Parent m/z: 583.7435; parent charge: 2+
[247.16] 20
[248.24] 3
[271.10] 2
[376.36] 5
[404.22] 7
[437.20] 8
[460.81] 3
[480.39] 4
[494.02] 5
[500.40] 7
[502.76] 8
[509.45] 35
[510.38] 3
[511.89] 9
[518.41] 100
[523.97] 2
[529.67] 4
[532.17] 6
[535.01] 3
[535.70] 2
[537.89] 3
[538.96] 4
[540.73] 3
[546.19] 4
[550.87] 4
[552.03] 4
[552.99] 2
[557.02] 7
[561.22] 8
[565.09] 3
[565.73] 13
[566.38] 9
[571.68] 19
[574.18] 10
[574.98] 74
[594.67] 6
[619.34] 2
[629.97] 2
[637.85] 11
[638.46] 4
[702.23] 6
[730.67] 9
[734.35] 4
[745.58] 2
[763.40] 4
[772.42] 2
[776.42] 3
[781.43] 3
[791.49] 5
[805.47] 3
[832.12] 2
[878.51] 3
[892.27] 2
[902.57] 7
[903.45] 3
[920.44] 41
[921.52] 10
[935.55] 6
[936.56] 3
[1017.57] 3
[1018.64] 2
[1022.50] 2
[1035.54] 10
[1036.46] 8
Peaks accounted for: {"y2 +DL": 247.16, "y8": 878.51, "y9 +G": 935.55, "y10 +S": 1022.50, "y10^2": 511.89, "b5": 404.22, "b6 +K": 532.17, "b7 +S": 619.34, "b8 +D": 734.35, "b9 +G": 791.49, "b10 +E": 920.44, "b11 +D": 1035.54, "b11^2": 518.41, "b4-H2O": 271.10, "b11-H2O": 1017.57, "b11-H2O^2": 509.45, "precursor-H2O^2": 574.98, "b10 13C": 921.52, "y9 13C": 936.56, "b11-H2O 13C": 1018.64}
Matches:
* SGSGDKSDGEDL 99%
PTMs: none
Elemental formula: C44H71N13O24
Matched intensity: 60%
Cleavages seen: 10 of 11
From protein: Uncharacterized protein (Tb09.211.3000, Q38DK6)
Location: 429-440
Neutral mass: 1165.472 Da

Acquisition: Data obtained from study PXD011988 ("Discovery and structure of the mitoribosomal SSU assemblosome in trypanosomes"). Origin (species): Trypanosoma brucei brucei TREU927. The sample: strain: TREU927; material: affinity-purified mitoribosomal small subunit assembly intermediate. The proteins were cleaved with trypsin. The measurements were made on LTQ Orbitrap Elite. Fragments were measured at unit resolution, so match them within 0.5 m/z.